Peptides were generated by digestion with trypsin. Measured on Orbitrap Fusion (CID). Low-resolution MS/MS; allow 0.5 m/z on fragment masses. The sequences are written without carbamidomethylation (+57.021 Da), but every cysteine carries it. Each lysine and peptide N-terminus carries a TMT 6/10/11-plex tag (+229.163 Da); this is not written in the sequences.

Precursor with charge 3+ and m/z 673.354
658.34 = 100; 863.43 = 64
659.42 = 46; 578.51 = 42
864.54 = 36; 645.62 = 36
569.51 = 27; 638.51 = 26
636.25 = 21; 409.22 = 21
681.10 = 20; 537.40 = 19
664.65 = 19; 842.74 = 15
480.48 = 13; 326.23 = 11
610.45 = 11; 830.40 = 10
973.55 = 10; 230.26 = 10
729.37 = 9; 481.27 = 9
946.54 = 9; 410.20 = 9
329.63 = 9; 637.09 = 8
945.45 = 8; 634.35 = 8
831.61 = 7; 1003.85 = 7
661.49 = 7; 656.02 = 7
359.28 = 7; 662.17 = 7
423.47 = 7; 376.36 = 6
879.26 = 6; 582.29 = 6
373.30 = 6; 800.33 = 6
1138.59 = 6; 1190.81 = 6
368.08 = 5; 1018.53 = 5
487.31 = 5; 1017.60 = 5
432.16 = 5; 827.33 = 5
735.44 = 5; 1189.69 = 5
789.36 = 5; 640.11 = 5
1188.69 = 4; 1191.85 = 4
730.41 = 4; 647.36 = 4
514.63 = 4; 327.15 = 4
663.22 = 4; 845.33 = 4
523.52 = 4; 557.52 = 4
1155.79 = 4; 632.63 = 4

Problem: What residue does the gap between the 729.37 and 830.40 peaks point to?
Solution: The gap amounts to 101.03; the matching residue is threonine (T) at residue mass 101.05.

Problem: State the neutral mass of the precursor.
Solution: 2017.040 Da; that is (m/z − 1.00728) times 3.

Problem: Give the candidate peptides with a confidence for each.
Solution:
1. QEFTQPLDTAPEAVSR - very strong, 99%

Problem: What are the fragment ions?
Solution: {"y6++": 329.63, "y4": 432.16, "b2": 487.31, "b7++": 537.40, "y11-H2O++": 569.51, "y11++": 578.51, "b3": 634.35, "b9-H2O++": 636.25, "b9++": 645.62, "y6": 658.34, "y6 isotope": 659.42, "b10++": 681.10, "y7": 729.37, "y7 isotope": 730.41, "b4": 735.44, "y8": 830.40, "b5-H2O": 845.33, "b5": 863.43, "b5 isotope": 864.54, "y9": 945.45, "b8": 1188.69}

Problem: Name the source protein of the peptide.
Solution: Cation/H+ exchanger protein 1 (PAPYR_9702, A0ABQ8U7P9), residues 641 to 656.

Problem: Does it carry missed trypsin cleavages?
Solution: Missed sites: 0.